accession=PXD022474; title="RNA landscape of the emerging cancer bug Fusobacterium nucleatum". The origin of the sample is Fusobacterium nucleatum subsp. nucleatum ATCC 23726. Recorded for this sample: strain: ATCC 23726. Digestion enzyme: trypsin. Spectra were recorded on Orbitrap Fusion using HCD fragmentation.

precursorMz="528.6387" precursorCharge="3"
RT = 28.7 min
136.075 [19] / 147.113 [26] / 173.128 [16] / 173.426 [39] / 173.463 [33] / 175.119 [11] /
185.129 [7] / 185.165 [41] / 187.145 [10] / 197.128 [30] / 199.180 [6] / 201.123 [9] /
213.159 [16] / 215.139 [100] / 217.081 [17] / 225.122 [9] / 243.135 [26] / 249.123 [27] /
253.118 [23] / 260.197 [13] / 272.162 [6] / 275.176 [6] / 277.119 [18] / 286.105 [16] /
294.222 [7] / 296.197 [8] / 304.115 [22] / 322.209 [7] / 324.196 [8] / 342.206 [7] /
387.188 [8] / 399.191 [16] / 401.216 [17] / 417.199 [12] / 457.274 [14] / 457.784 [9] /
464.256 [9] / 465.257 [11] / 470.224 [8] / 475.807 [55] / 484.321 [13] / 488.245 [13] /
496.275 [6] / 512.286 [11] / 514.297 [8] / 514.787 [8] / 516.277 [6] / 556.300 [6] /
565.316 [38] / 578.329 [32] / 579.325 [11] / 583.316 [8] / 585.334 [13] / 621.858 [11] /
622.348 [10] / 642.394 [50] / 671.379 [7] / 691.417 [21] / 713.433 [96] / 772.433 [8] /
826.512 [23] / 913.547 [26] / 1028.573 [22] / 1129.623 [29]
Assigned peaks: {"147.113": "y(1) +K", "642.394": "y(5)", "713.433": "y(6) +A", "826.512": "y(7) +I", "913.547": "y(8) +S", "457.274": "y(8)(2+)", "1028.573": "y(9) +D", "514.787": "y(9)(2+)", "1129.623": "y(10) +T", "565.316": "y(10)(2+)", "621.858": "y(11)(2+) +I", "243.135": "b(2) +EI", "342.206": "b(3) +V", "512.286": "y(4)-NH3", "225.122": "b(2)-H2O", "324.196": "b(3)-H2O", "215.139": "a(2)", "173.128": "SI-CO internal", "185.129": "IA internal", "185.165": "IV-CO internal", "201.123": "SI internal", "213.159": "IV internal", "217.081": "TD internal", "272.162": "SIA internal", "286.105": "TDS-H2O internal", "304.115": "TDS internal", "387.188": "DSIA internal", "417.199": "ITDS internal"}
Peptide: EIVITDSIALPERK [0.99]
Mods: none; Mass error: +0.8 ppm; Bonds covered: 9 of 13; Organism: Fusobacterium nucleatum; Order taken from the database: E1-I2, L10-R13